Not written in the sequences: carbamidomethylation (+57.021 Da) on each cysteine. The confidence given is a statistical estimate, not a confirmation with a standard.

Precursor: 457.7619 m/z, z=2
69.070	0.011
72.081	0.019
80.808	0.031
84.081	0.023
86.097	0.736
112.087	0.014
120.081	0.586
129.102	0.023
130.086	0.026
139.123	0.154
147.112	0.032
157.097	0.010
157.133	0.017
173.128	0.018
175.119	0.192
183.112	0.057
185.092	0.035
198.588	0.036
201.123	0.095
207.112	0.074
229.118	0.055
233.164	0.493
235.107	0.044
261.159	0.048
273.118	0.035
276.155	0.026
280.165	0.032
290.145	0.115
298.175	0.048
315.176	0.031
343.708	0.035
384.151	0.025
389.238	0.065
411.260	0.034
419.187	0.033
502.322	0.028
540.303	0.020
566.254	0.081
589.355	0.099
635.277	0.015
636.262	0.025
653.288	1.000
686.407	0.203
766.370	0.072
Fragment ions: y1 = 147.112, y2 = 276.155, y3 = 389.238, y4 = 502.322, y5 = 589.355, y6 = 686.407, y6^2 = 343.708, b2 = 229.118, y1-H2O = 129.102, y1-NH3 = 130.086, a2 = 201.123, a3 = 298.175, int(PSIL) = 411.260, int(PSILE) = 540.303, imm K-NH3 = 84.081, imm L/I = 86.097
Sequence: LDPSILEK [99%]
Modifications: none | Elemental formula: C41H71N9O14 | Calculated mass: 913.5120 Da | Error: -3.1 ppm | Intensity explained: 32% | Source protein: Adenylate kinase 2 (Smp_061940, A0A3Q0KGQ7) | Residues: 134-141 | Observed mass: 913.509 Da | Residues whose order the peaks leave open: L1-D2
Probable second peptide in the scan: FISFEDR, charge 2, m/z 457.22; its peaks: y1 = 175.119, b2 = 261.159, y2 = 290.145, y3 = 419.187, y4 = 566.254, y5 = 653.288, y6 = 766.370

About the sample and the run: Sample species: Schistosoma mansoni. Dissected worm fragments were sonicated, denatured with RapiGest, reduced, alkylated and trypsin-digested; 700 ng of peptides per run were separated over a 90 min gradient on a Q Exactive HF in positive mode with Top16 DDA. The proteins had been digested by trypsin. The measurements were made on Q Exactive HF.